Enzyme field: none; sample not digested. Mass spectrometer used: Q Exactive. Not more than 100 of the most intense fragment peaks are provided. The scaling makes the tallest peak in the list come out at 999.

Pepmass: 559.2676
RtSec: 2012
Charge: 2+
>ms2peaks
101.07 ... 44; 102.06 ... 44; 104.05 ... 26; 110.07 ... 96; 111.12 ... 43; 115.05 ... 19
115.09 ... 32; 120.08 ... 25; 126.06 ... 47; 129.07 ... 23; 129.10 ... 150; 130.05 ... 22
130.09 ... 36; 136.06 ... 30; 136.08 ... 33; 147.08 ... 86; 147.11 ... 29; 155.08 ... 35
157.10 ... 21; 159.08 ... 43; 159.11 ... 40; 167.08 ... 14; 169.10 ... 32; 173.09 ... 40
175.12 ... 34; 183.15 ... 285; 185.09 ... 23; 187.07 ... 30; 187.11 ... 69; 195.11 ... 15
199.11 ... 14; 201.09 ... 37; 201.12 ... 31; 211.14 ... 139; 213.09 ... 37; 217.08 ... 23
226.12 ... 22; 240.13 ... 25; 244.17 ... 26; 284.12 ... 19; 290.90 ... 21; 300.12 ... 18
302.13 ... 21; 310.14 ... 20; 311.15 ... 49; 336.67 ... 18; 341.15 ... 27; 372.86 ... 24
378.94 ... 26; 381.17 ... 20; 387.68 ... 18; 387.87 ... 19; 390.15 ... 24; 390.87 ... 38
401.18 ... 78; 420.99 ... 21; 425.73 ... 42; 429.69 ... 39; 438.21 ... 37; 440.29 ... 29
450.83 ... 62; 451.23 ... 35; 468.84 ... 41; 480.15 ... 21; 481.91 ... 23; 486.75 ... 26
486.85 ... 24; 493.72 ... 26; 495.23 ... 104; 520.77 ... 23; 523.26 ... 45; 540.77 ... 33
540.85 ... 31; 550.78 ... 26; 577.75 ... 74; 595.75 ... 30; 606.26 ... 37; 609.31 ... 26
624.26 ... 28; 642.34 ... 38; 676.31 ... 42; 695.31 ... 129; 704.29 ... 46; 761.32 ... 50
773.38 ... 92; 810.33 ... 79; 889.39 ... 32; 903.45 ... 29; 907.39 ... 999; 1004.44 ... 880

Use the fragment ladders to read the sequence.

Taking the precursor at m/z 559.2676 with its charge of 2+, we get a neutral mass of 1116.521 Da.

Take water plus a proton (19.018) as the start and read the y series from the C-terminus:
y1 147.08: +128.06 = Q
y3 341.15: +194.07 = a gap that fits G + H (order open)
y4 438.21: +97.06 = P
y5 495.23: +57.02 = G
y7 695.31: +200.08 = a gap that fits A + E (order open)
y8 810.33: +115.02 = D
y9 907.39: +97.06 = P
y10 1004.44: +97.05 = P
Remainder from the last y ion to MH+: 113.09 = L/I

Together the steps give LPPD[200.08 Da]GP[194.07 Da]Q, with each open stretch written as its mass. Leu and Ile weigh the same, so both are written L.

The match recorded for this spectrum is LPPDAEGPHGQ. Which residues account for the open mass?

The gap of 200.08 is AE, calculated 200.080.
The gap of 194.07 is HG, calculated 194.080.
Peptide mass: 1116.520 Da (calculated).

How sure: 99%
Ions assigned: 101.07 [immonium Q] | 102.06 [immonium E] | 110.07 [immonium H] | 129.07 [y1-18] | 130.05 [y1-17] | 147.08 [y1] | 155.08 [GP internal] | 173.09 [AE-28 internal] | 183.15 [a2] | 185.09 [PD-28 internal] | 187.07 [y2-17] | 195.11 [PP internal] | 201.09 [AE internal] | 211.14 [b2] | 213.09 [PD internal] | 284.12 [PDA internal] | 310.14 [PPD internal] | 341.15 [y3] | 438.21 [y4] | 493.72 [y10-18^2] | 495.23 [y5] | 606.26 [y6-18] | 695.31 [y7] | 810.33 [y8] | 889.39 [y9-18] | 907.39 [y9] | 1004.44 [y10]